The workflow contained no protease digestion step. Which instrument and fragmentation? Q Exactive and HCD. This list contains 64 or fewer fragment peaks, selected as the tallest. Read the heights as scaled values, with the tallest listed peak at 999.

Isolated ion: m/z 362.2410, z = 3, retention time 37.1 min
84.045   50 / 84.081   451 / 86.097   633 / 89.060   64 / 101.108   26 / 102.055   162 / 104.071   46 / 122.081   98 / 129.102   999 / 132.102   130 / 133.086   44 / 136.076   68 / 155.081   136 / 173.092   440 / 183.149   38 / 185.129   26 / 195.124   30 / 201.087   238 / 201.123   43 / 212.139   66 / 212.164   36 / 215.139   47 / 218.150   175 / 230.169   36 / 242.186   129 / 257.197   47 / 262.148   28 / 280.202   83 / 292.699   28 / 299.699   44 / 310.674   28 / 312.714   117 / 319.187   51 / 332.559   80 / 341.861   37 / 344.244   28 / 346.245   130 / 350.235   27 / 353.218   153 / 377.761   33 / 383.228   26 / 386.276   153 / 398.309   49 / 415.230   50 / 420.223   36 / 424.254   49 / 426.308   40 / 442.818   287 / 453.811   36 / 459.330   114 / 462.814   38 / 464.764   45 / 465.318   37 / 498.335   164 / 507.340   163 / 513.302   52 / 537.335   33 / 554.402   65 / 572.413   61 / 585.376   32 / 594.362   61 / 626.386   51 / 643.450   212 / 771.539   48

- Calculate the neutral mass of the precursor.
  The neutral mass is 1083.701 Da, from (m/z − 1.00728) × 3.

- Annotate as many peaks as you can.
  218.150  y2 +KA
346.245  y3 +K
459.330  y4 +I
230.169  y4++
572.413  y5 +I
643.450  y6 +A
771.539  y7 +K
386.276  y7++
442.818  y8++ +I
507.340  y9++ +E
201.087  b2 +AE
513.302  b5 +IKA
626.386  b6 +I
498.335  b9++ +IKK
201.123  y2-NH3
377.761  y7-NH3++
424.254  b4-H2O
173.092  a2
185.129  int(AI)
242.186  int(IK)
257.197  int(KK)
426.308  int(IKAI)
84.045  imm(E-H2O)
84.081  imm(K-NH3)
86.097  imm(L/I)
101.108  imm(K)
102.055  imm(E)

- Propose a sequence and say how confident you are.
  AEIKAIIKKA [near certain]